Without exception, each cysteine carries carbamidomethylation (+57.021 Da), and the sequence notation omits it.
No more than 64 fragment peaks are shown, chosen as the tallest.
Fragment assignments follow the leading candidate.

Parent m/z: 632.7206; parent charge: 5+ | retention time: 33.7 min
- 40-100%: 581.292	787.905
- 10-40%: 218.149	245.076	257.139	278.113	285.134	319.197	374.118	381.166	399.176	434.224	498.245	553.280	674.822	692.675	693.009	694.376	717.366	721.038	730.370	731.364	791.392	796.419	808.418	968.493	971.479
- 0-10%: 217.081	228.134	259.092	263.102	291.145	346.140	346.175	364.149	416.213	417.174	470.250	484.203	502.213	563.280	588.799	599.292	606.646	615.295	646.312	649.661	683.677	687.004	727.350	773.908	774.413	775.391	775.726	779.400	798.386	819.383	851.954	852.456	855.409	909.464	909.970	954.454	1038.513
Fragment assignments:
  218.149 y2
  319.197 y3
  434.224 y4
  581.292 y5
  694.376 y6
  808.418 y7
  971.479 y8
  285.134 b2
  399.176 b3
  498.245 b4
  599.292 b5
  727.350 b6
  798.386 b7
  855.409 b8
  968.493 b9
  553.280 b10++
  588.799 b11++
  646.312 b12++
  674.822 b13++
  731.364 b14++
  787.905 b15++
  851.954 b16++
  909.464 b17++
  606.646 b17+++
  649.661 b18+++
  1038.513 b19++
  692.675 b19+++
  730.370 b20+++
  416.213 y4-H2O
  563.280 y5-H2O
  791.392 y7-NH3
  954.454 y8-NH3
  381.166 b3-H2O
  779.400 b15-NH3++
  257.139 a2
  470.250 a4
  217.081 int. DT
  228.134 int. NI
  245.076 int. DE
  259.092 int. EE
  263.102 int. FD
  278.113 int. YN
  346.140 int. FDT-H2O
  364.149 int. FDT
  374.118 int. DEE
  502.213 int. KDEE
  693.009 b19+++ isotope
  852.456 b16++ isotope
  909.970 b17++ isotope
Peptide matches:
* HFNVTQAGIHADGLLKDEEIYNIFDTAK - 99%
Elemental formula: C142H215N37O45
Intensity explained: 87%
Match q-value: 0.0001
Neutral mass: 3158.567 Da
Order taken from the database: H1-F2, A27-K28

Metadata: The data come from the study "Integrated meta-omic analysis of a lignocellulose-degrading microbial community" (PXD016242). Sample details: organism: SEM1b microbial consortium (Ruminiclostridium thermocellum, Coprothermobacter proteolyticus, Methanothermobacter thermautotrophicus and others); material: cells from culture; medium: spruce cellulose medium; time: 18 h. Protease used: trypsin. Instrument: Q Exactive, HCD.